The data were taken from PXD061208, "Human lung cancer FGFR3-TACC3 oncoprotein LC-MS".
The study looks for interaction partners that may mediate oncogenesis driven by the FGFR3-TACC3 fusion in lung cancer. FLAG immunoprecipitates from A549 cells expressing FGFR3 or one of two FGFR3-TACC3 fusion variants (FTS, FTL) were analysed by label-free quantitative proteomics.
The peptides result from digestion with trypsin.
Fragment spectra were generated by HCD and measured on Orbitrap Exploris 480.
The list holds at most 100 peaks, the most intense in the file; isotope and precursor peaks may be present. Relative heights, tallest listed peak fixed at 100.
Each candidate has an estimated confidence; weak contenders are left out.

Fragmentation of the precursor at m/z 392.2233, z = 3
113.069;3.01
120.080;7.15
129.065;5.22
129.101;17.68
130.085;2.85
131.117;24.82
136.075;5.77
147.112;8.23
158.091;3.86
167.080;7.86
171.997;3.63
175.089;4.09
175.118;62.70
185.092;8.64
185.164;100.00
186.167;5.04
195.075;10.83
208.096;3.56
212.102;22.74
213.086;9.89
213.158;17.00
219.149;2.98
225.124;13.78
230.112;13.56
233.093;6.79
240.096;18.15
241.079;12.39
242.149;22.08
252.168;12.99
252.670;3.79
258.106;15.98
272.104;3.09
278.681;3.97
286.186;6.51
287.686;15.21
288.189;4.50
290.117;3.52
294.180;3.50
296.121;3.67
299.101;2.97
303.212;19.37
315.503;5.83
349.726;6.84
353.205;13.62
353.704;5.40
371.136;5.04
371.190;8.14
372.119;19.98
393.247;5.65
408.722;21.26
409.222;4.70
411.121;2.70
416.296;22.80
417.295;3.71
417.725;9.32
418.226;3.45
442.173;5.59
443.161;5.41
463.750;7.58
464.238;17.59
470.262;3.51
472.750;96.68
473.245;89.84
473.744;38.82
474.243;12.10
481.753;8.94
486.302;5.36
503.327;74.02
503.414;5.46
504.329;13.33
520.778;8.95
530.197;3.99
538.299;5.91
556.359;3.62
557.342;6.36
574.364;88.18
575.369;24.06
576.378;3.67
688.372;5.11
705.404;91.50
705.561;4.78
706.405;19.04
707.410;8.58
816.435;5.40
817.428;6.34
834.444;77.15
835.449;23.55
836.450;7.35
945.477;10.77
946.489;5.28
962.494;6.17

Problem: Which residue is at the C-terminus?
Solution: Arginine, i.e. R.

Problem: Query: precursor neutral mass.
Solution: Subtract 1.00728 from the m/z and multiply the result by 3: 1173.648 Da.

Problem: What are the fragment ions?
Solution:
185.164: a(2)
472.750: y(8)-H2O²⁺
705.404: y(6)
473.245: y(8)-NH3²⁺
574.364: y(5)
834.444: y(7)
503.327: y(4)
175.118: y(1)
473.744: y(8)-NH3²⁺ isotope
575.369: y(5) isotope
835.449: y(7) isotope
416.296: y(3)
242.149: int LQ
408.722: y(7)-H2O²⁺
303.212: y(2)
706.405: y(6) isotope
240.096: int QE-H2O
213.158: b(2)
258.106: int QE
287.686: y(5)²⁺
353.205: y(6)²⁺
230.112: int QE-CO
504.329: y(4) isotope
252.168: y(4)²⁺
474.243: y(8)-NH3²⁺ 2nd isotope
945.477: y(8)-NH3
417.725: y(7)²⁺
481.753: y(8)²⁺
707.410: y(6) 2nd isotope
371.190: int LQE
836.450: y(7) 2nd isotope
286.186: y(2)-NH3
557.342: y(5)-NH3
962.494: y(8)
538.299: y(9)²⁺
353.704: y(6)²⁺ isotope
816.435: y(7)-H2O
486.302: y(4)-NH3
946.489: y(8)-NH3 isotope
688.372: y(6)-NH3
186.167: a(2) isotope
409.222: y(7)-H2O²⁺ isotope
288.189: y(5)²⁺ isotope
278.681: y(5)-H2O²⁺
158.091: y(1)-NH3
252.670: y(4)²⁺ isotope
417.295: y(3) isotope
556.359: y(5)-H2O
290.117: int MAS
470.262: b(4)
418.226: y(7)²⁺ isotope
272.104: int MAS-H2O

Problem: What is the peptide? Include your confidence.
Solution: VLQEMASLKR
Assignment confidence: 0.99

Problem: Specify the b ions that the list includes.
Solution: b2 and b4.